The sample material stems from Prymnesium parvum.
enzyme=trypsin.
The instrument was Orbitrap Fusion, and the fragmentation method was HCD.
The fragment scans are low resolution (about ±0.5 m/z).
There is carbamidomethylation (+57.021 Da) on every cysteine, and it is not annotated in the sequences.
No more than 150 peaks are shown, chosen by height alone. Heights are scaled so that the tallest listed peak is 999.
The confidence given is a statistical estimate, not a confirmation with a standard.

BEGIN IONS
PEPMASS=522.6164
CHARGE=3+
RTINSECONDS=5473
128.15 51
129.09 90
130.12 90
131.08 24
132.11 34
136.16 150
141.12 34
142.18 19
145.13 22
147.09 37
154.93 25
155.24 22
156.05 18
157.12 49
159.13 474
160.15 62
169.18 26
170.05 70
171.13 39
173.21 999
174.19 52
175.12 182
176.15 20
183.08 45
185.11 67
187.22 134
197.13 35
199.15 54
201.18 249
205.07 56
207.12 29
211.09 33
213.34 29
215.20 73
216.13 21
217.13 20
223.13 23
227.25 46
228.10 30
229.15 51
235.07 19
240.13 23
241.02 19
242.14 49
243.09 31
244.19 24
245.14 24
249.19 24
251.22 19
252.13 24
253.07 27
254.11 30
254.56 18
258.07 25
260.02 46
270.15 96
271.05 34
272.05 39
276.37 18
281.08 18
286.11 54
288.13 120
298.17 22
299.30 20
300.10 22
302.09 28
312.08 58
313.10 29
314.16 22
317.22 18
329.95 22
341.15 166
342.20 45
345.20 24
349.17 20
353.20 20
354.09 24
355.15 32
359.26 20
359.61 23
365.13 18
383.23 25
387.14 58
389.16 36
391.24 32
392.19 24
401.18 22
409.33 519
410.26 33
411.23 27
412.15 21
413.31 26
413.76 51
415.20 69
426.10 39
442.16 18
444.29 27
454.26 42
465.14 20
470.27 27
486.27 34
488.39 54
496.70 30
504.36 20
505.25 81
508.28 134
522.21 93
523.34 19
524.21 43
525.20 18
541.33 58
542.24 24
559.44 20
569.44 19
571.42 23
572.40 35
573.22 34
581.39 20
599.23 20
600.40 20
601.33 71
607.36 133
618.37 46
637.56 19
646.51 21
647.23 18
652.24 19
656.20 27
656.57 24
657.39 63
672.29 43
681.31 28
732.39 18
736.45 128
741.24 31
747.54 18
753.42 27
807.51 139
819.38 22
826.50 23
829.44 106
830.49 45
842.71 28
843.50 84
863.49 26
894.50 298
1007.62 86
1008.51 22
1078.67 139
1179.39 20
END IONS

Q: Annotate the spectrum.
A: y1 = 175.12, y3 = 409.33, y4 = 508.28, y5 = 607.36, y6 = 736.45, y7 = 807.51, y7^3 = 270.15, y8 = 894.50, y9 = 1007.62, y10 = 1078.67, b2 = 201.18, b4-H2O = 470.27, b5-H2O = 541.33, a2 = 173.21, a3 = 359.26, W immonium = 159.13, y3 13C = 410.26, b5-H2O 13C = 542.24, y9 13C = 1008.51

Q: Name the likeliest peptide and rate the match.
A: TVWTALSAEVVPHR
Assignment confidence: almost certain

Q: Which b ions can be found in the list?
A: b2.

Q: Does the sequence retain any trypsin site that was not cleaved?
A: Count: 0.

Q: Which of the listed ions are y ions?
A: y1, y3, y4, y5, y6, y7, y8, y9 and y10.